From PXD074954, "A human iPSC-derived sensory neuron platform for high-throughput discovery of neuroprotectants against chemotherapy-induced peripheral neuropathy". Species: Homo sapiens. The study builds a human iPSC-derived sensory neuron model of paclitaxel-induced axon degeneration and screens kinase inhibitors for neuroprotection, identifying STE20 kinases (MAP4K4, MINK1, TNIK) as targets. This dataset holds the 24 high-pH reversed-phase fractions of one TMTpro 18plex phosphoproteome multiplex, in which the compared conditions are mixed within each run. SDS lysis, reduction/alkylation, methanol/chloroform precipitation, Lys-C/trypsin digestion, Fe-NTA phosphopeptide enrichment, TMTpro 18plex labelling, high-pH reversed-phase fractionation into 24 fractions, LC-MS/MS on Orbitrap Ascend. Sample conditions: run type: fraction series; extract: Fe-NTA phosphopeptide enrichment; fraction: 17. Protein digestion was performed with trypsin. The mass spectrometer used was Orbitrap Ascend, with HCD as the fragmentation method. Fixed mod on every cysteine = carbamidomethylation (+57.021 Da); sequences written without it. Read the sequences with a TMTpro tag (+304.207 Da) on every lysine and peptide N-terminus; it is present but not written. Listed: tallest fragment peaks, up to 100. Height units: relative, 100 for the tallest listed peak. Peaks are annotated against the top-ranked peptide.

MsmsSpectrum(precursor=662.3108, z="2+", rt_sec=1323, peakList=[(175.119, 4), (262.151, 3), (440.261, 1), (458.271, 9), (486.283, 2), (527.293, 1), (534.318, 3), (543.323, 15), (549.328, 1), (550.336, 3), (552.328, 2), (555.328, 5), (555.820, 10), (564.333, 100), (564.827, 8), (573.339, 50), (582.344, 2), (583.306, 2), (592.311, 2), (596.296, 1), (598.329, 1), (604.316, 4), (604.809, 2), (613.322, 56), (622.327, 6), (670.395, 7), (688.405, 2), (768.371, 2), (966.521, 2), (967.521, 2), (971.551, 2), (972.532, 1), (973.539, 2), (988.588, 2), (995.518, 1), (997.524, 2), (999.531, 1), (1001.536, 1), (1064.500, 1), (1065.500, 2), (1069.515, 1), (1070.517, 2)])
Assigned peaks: 175.119 (y1 +R) | 262.151 (y2 +S) | 458.271 (y4 +PV) | 440.261 (y4-H2O) | 527.293 (y5-H3PO4) | 598.329 (y6-H3PO4) | 768.371 (b4-H3PO4) | 613.322 (precursor-H3PO4²⁺)
Candidates: {"S[Phospho]RAS[Phospho]PVSR": "98%"}
Modifications: phosphorylation on S1 and phosphorylation on S4 | Elemental formula: C42[13C]7H89N15[15N]2O21P2 | Matched intensity: 24% | Backbone bonds with an ion: 3 of 7 | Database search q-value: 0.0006 | From protein: Serine/arginine repetitive matrix protein 2 (SRRM2, Q9UQ35) | Protein's organism: Homo sapiens | Stretches of unproven order: S1-S4, P5-V6